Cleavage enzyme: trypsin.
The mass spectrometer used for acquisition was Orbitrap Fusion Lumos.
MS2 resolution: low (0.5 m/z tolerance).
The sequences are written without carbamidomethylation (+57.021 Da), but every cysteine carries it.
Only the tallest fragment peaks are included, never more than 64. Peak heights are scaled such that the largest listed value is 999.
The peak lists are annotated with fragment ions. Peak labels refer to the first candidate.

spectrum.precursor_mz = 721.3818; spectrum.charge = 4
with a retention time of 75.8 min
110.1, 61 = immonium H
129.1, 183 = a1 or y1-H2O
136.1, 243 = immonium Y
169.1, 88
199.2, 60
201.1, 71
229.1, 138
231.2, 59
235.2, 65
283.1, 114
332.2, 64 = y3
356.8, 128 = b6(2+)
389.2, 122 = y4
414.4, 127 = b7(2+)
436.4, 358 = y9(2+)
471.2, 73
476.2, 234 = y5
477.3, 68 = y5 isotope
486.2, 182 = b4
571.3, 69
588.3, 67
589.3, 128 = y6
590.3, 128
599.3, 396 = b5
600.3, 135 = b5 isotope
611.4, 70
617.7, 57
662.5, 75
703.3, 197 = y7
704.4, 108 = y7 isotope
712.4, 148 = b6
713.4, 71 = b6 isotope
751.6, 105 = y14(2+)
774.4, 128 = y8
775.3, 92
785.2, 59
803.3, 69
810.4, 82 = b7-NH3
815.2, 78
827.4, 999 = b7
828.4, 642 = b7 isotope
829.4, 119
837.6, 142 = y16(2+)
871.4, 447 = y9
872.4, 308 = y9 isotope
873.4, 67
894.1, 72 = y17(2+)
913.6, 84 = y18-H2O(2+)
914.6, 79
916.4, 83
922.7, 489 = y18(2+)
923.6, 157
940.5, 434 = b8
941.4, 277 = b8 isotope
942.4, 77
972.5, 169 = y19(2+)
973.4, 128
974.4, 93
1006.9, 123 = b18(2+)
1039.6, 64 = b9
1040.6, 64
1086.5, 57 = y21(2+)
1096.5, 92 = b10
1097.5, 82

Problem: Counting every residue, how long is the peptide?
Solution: Number of residues: 27.

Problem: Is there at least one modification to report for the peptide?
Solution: None to report.

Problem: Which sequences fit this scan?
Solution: RVTELLDLVGLGDKHDSYPANLSGGQK - 99%

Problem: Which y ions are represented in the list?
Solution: y3, y4, y5, y6, y7, y8, y9, y14, y16, y17, y18, y19 and y21.

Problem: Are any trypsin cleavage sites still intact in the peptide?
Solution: Yes, 2: after R1 and K14.

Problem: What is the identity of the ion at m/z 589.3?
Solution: m/z 589.3 is assigned as y6, that is, the last 6 residues (LSGGQK), charge 1+.